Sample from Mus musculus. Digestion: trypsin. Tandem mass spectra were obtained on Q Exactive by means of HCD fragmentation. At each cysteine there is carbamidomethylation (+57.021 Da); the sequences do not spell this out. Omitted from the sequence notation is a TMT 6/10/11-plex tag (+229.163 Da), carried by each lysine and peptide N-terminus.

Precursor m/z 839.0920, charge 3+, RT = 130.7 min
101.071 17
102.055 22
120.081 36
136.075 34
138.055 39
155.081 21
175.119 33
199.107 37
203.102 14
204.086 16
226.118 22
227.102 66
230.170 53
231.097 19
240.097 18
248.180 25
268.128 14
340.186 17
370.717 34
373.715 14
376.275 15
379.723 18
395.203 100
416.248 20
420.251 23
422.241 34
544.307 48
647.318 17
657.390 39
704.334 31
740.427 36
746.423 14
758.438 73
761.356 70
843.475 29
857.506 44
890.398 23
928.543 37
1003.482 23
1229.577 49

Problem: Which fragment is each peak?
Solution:
175.119  y1
395.203  y3
704.334  y6
761.356  y7
890.398  y8
1003.482  y9
1229.577  y11
416.248  b1
544.307  b2
657.390  b3
758.438  b4
857.506  b5
928.543  b6
740.427  b4-H2O
155.081  internal-GP
199.107  internal-PE-CO
203.102  internal-TE-CO
226.118  internal-QP
227.102  internal-PE
231.097  internal-TE
340.186  internal-PEL
101.071  Imm-Q
102.055  Imm-E
136.075  Imm-Y
230.170  whole tag

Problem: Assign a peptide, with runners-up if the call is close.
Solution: WQLTVATEQPELEGPPDGYR, 99%

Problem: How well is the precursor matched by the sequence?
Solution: The calculated m/z equals 839.0937; accordingly, the error equals -2.1 ppm.

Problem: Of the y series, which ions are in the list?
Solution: y1, y3, y6, y7, y8, y9 and y11.

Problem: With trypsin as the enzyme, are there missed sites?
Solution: Missed cleavages: none.